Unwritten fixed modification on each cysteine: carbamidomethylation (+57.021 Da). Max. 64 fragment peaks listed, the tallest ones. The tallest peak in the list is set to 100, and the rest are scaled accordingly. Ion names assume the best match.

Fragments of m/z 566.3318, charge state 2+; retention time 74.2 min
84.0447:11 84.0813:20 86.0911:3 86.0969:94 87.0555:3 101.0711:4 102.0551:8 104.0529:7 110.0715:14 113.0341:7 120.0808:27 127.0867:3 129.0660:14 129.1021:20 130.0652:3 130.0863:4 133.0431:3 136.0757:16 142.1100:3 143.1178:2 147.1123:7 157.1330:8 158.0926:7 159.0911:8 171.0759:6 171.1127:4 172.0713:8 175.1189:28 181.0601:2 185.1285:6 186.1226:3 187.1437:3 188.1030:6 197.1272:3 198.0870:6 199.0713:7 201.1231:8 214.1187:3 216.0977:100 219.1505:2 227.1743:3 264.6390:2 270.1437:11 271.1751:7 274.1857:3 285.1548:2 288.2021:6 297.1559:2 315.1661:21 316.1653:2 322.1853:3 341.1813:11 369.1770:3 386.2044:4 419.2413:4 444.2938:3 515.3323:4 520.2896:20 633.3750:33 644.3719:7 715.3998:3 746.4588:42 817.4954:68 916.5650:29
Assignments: 86.0969 = imm. L/I, 87.0555 = imm. N, 104.0529 = imm. M, 143.1178 = int(VA-CO), 157.1330 = int(AL-CO), 158.0926 = y1-NH3, 171.1127 = int(VA), 175.1189 = y1, 185.1285 = int(AL), 186.1226 = int(NV-CO), 188.1030 = a2, 198.0870 = b2-H2O, 199.0713 = b2-NH3, 214.1187 = int(NV), 216.0977 = b2, 227.1743 = int(LL), 271.1751 = y2-NH3, 285.1548 = int(NVA), 288.2021 = y2, 297.1559 = b3-H2O, 315.1661 = b3, 369.1770 = b4-NH3, 386.2044 = b4, 419.2413 = y3, 520.2896 = y4, 633.3750 = y5, 746.4588 = y6, 817.4954 = y7, 916.5650 = y8
Best hit: TNVALLTMLR
Posterior probability: 99%
Other contenders: none found
Precursor mass error: +0.8 ppm
Share of listed intensity explained: 68%
Backbone bonds with an ion: 8 of 9
Neutral mass: 1130.649 Da
Stretches of unproven order: T1-N2

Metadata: Organism(s): Dreissena polymorpha. Proteins were cut into peptides with trypsin. Measured on Q Exactive.